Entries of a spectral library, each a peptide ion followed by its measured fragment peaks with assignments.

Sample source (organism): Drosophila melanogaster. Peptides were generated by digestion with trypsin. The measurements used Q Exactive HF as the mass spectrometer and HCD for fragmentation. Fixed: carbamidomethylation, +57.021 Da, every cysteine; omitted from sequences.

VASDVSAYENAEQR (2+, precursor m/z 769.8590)
108.504 6
126.194 5
136.077 6 Imm-Y
137.351 4
143.118 21 a2+
147.112 4
171.113 24 b2+
175.119 6 y1+
187.107 5 internal-VS
226.005 4
228.602 4
246.182 6
274.104 5 internal-ASD
284.163 4
299.632 4
303.178 6 y2+
308.932 4
312.856 4
341.216 5
345.177 8 a4+
364.618 4
373.171 25 b4+
429.288 8
444.243 4 a5+
472.238 5 b5+
531.247 6
617.297 14 y5+
746.347 18 y6+
909.400 43 y7+
980.450 34 y8+
981.438 10
1050.455 6 y9-NH3+
1067.477 100 y9+
1068.466 36
1166.562 6 y10+
1368.605 7 y12+
1369.643 6
Match confidence: confident

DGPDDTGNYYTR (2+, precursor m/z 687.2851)
101.072 18
120.081 6
126.305 4
127.087 6 internal-GP-CO
129.103 13
136.076 21 Imm-Y
142.071 4
145.061 4 a2+
147.113 11
154.295 4
155.082 5 internal-GP
175.119 27 y1+
185.093 13 internal-PD-CO
193.097 31
212.102 5
213.087 34 internal-PD
217.082 4 internal-DT
218.871 58
218.895 18
221.093 4
224.104 17
230.113 6
250.120 4 internal-NY-CO
252.099 17 b3-H2O+
259.141 5 y2-NH3+
270.110 13 b3+
276.166 16 y2+
278.114 5 internal-NY
283.144 6
286.214 4
301.031 17
328.115 32 internal-PDD
339.130 4
359.172 7
367.125 15 b4-H2O+
385.137 13 b4+
401.216 7
425.782 5
439.232 26 y3+
482.155 4 b5-H2O+
537.190 4
568.275 4
591.313 14
592.255 15 y10-H2O++
601.260 20 y10++
602.297 25 y4+
684.342 4
706.348 5
716.346 14 y5+
773.359 100 y6+
783.409 4
853.407 22
874.410 82 y7+
924.442 13
971.426 7 y8-H2O+
972.416 5 y8-NH3+
989.434 58 y8+
1025.490 13
1073.549 13
1074.571 4
1086.451 12 y9-H2O+
1104.460 39 y9+
1136.537 4
1337.117 4
Match confidence: confident